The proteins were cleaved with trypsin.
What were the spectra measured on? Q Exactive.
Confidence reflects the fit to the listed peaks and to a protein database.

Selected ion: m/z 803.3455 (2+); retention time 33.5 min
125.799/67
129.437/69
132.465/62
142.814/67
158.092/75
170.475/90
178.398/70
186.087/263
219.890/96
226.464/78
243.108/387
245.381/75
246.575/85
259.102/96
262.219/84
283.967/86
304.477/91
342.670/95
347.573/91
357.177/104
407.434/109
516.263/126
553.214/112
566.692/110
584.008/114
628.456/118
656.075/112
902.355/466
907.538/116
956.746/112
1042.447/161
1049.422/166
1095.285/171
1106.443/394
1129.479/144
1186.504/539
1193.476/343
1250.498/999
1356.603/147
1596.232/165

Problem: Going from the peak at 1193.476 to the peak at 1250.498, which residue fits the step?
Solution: The observed gap, 57.022, agrees with the residue mass of glycine (G), 57.021.

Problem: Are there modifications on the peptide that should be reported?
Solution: Yes. Modification list: oxidation on M12.

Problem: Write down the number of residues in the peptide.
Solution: Length: 15 residues.

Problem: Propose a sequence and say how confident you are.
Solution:
1) NAGIGSGFSNDM(+15.99)YEK - very high, 99%

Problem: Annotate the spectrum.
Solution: a2+ (158.092), b2+ (186.087), b3+ (243.108), y7+ (902.355), y9-CH4SO+ (1042.447), y8+ (1049.422), y9+ (1106.443), y10-CH4SO+ (1129.479), y11-CH4SO+ (1186.504), y10+ (1193.476), y11+ (1250.498), y13-CH4SO+ (1356.603)

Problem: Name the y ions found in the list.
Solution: y7, y8, y9, y10 and y11.

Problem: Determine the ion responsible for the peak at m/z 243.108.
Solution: The ion observed at m/z 243.108 is b3+. It represents the first 3 residues (NAG), charge 1+.